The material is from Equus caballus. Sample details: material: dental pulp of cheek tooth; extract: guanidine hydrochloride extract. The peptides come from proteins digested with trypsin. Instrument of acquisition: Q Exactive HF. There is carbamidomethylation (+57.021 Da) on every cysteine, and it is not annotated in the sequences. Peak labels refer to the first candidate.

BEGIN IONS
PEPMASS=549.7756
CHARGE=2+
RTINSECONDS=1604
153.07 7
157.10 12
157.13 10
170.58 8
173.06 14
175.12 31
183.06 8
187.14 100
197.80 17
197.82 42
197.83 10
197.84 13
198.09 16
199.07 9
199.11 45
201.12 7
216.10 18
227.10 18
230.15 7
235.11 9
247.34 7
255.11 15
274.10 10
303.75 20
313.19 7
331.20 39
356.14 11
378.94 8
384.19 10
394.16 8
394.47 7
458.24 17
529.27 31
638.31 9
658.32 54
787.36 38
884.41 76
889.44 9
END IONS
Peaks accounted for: 175.12: y1; 458.24: y4; 529.27: y5; 658.32: y6; 787.36: y7; 884.41: y8; 384.19: y3-NH3; 187.14: a2; 199.11: int PE-CO; 227.10: int PE; 356.14: int PEE
Best candidate: TLPEEAGPER
Est. probability: 99%
Not ruled out: none close
Molecular formula: C46H75N13O18; Monoisotopic mass: 1097.5353 Da; Intensity explained: 55%; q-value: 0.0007; Protein's organism: Equus caballus; Observed mass: 1097.537 Da; Residues whose order the peaks leave open: T1-L2, G7-E9